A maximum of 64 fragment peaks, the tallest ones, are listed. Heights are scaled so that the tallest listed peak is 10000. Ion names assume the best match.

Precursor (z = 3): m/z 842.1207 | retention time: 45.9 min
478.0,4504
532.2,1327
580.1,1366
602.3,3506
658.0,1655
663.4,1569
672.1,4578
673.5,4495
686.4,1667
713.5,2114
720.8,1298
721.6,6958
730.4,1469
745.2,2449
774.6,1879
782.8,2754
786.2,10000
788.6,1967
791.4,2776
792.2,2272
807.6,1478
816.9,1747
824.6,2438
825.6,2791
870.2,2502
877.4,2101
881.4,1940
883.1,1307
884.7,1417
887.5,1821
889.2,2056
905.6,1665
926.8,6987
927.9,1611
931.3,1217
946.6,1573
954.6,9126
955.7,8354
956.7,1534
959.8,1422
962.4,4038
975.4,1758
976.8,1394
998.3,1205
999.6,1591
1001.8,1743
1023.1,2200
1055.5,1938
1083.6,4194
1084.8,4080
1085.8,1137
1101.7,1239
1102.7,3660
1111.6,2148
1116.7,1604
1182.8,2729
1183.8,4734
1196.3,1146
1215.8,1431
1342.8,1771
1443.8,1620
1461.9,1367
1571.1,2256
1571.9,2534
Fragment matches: 602.3 is y5; 673.5 is y6 +A; 954.6 is y9 +PAL; 478.0 is y9^2; 1083.6 is y10 +E; 1182.8 is y11 +V; 1116.7 is b10; 1342.8 is b12 +LL; 672.1 is b12^2; 721.6 is b13^2 +V; 786.2 is b14^2 +E; 870.2 is b16^2 +PA; 926.8 is b17^2 +L; 962.4 is b18^2 +A; 825.6 is b15-18^2
Rank 1: DVKPVEDFADLLVEPALAANIER, good
Chemical formula: C113H182N28O37 | Explained intensity: 41% | Protein match: Probable eukaryotic initiation factor 4A (LINJ_35_3150, A4IBK1) | Taxon: Leishmania infantum | Order not shown by the fragments: D1-D10, P15-A16, A19-R23

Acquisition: The biological source of the sample is Leishmania infantum. Affinity purification–mass spectrometry was used to define the interactomes of the Cullin-1-RING ligase components SKP1 and CUL1 in Leishmania infantum promastigotes. Lines expressing endogenously tagged 3xmyc-mCherry::SKP1 or 3xmyc-mCherry::CUL1 (three replicates each) were immunoprecipitated with anti-myc beads and compared to the untagged parental Cas9 T7 line (two replicates) as a negative control. Sample details: material: promastigote cells; genotype: 3xmyc-mCherry::CUL1 tagged; treatment: anti-myc pull-down, bait CUL1; extract: anti-myc immunoprecipitate, on-bead tryptic digest. For digestion, trypsin was used. Fragmentation by CID; spectra measured on LTQ Orbitrap Velos. The fragment scans are low resolution (about ±0.5 m/z).